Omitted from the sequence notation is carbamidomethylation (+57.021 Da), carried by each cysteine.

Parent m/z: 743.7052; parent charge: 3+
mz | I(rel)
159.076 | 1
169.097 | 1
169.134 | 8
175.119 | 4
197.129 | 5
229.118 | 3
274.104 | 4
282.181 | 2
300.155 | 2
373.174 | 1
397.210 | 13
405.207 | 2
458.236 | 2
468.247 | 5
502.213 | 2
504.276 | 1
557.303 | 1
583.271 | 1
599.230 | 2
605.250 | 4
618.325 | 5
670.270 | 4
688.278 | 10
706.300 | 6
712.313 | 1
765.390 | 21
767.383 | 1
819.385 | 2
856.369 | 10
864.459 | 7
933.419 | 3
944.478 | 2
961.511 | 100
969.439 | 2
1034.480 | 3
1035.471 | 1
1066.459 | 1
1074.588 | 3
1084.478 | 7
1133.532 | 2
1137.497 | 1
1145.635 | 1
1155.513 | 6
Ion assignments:
- y1, 175.119
- y3, 405.207
- y4, 504.276
- y5, 618.325
- y6, 765.390
- y7, 864.459
- y8, 961.511
- y9, 1074.588
- y10, 1145.635
- b2, 159.076
- b3, 274.104
- b4, 373.174
- b5, 502.213
- b7, 688.278
- b9, 856.369
- b10, 969.439
- b11, 1084.478
- b12, 1155.513
- y8-NH3, 944.478
- b6-H2O, 599.230
- b7-H2O, 670.270
- b11-H2O, 1066.459
- b12-H2O, 1137.497
- AP internal, 169.097
- PV-CO internal, 169.134
- PV internal, 197.129
- VE internal, 229.118
- PAL internal, 282.181
- ALD internal, 300.155
- PALD internal, 397.210
- PALDA internal, 468.247
Possible identities:
1. TGDVEDAPALDALPVFNVTER, probability 99%
Calculated mass: 2228.0961 Da
Mass error: -1.0 ppm
Matched intensity: 89%
Bonds covered: 16 of 20
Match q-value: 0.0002
Precursor neutral mass: 2228.094 Da
Order not shown by the fragments: T1-G2, D6-A7, P8-A9, T19-E20

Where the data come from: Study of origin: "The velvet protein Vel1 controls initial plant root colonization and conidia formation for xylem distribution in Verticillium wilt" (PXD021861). Source organism: Verticillium dahliae JR2. Mycelium grown 72 h in potato dextrose medium; lysate GFP-Trap pull-down, glycine elution, chloroform-methanol precipitation, RapiGest, trypsin digestion, StageTip cleanup; nanoLC on PepMap C18 50 cm column, Q Exactive HF, HCD, label-free quantification. Conditions of this sample: strain: JR2; material: mycelium; medium: potato dextrose medium; time: 72 h growth; extract: GFP-Trap affinity pull-down. The proteins were cleaved with trypsin. These spectra were measured on Q Exactive HF. Multiply charged fragments may be listed at their singly charged m/z, since the data were charge-deconvoluted.